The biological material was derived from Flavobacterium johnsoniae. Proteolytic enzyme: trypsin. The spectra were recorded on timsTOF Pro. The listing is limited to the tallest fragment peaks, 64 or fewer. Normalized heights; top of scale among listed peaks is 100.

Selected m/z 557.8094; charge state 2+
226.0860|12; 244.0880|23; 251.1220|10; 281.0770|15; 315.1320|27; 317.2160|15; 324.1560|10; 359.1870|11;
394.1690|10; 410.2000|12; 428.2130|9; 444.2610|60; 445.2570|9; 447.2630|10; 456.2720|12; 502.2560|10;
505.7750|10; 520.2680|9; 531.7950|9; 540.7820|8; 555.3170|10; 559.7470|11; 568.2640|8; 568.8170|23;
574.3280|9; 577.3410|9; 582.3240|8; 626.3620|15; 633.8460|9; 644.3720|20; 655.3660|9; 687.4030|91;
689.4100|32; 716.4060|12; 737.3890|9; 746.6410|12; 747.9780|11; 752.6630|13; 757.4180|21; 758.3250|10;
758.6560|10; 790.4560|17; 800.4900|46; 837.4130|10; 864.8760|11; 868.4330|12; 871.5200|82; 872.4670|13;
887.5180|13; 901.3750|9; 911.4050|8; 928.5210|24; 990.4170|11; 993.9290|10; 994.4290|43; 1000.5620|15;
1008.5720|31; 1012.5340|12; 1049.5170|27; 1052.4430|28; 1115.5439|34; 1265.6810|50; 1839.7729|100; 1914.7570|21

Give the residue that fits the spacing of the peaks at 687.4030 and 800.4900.
The gap is 113.0870, which matches leucine or isoleucine (L/I), residue mass 113.0841.

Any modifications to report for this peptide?
No modifications to list.

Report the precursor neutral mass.
1113.604 Da = 2 × (m/z − 1.00728).

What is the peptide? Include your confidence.
NEALEQLGIK (confidence 99%)

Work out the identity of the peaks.
317.22 y3 +GIK; 687.40 y6 +EQL; 800.49 y7 +L; 871.52 y8 +A; 1000.56 y9 +E; 244.09 b2 +NE; 315.13 b3 +A; 428.21 b4 +L; 226.09 b2-H2O; 410.20 b4-H2O; 837.41 b8-H2O

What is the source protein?
aldehyde dehydrogenase (NAD(+)) (SAMN05444388_101725, A0A1M6QA88), residues 11 to 20.

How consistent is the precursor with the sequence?
m/z (calc) = 557.8088; error = +1.1 ppm.

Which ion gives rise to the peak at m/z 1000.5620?
The m/z 1000.5620 peak is y9, meaning the last 9 residues (EALEQLGIK), charge 1+.